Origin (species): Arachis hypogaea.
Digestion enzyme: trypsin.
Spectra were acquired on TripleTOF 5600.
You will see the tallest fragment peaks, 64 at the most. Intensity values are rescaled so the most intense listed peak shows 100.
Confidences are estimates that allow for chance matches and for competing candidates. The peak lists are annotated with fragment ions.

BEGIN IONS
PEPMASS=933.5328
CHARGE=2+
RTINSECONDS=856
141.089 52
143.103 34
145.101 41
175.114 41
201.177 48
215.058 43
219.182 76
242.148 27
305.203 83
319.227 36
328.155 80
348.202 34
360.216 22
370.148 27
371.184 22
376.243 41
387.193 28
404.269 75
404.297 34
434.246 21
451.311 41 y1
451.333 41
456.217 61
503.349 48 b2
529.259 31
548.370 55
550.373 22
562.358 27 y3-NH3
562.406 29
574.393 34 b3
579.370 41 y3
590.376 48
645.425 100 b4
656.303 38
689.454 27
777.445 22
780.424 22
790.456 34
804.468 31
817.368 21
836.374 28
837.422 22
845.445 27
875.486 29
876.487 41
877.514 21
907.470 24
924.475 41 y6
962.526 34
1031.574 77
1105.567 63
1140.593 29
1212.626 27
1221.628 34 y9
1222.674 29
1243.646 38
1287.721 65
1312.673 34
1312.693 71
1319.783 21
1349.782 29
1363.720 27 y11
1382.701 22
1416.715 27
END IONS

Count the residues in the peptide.
Number of residues: 13.

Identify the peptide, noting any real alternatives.
(itraq8)-VVAAPSIDDDGAK(itraq8), 98%

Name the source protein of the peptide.
Patellin-3 (Ahy_A03g012295, A0A445DT01), residues 139 to 151.

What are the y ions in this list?
y1, y3, y6, y9 and y11.

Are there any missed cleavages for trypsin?
It has none.

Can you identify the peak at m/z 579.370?
That's y3 at m/z 579.370, in other words the last 3 residues (GAK), charge 1+.